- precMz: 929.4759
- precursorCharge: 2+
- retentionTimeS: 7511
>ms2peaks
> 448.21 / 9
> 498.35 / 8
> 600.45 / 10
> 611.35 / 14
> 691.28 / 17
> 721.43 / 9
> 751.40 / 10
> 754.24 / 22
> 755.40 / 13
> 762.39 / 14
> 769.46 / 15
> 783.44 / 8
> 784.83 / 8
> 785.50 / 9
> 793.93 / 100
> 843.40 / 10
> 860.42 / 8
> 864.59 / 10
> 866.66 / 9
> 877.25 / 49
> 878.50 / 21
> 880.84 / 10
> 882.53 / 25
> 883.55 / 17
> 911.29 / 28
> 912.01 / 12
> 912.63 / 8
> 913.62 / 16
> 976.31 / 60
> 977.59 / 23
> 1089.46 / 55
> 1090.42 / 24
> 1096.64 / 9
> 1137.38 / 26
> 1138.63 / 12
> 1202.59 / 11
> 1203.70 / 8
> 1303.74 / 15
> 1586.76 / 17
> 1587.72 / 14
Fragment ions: y14(2+) 793.93; y8 976.31; y9 1089.46; y7 877.25; b9 882.53; y9 isotope 1090.42; y5 691.28; b9 isotope 883.55; y14 1586.76; b8 769.46; y11 1303.74; y6 762.39; y14 isotope 1587.72; y10 1202.59; b8-18 751.40; y15(2+) 843.40; b9-18 864.59; b11 1096.64; y3 448.21; y7-17 860.42; y14-18(2+) 784.83; y10 isotope 1203.70
Potential peptides:
#1 TAVPDATLIVDANESWR (prob. 99%)
Modifications: none
Precursor error: +5.6 ppm
Intensity explained: 66%
Backbone bonds with an ion: 10 of 16
From protein: L-Ala-D/L-Glu epimerase (ycjG, P51981)
Location: 166-182
Organism: Escherichia coli
Observed mass: 1856.937 Da
Stretches of unproven order: T1-A2, P4-A6, N13-E14, S15-R17

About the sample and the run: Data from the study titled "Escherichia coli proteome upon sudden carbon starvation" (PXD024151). Biological source: Escherichia coli. Sample conditions: material: cells. Proteins were proteolysed with trypsin. Acquired on LTQ Orbitrap Elite with CID. Fragment m/z values are accurate only to about 0.5.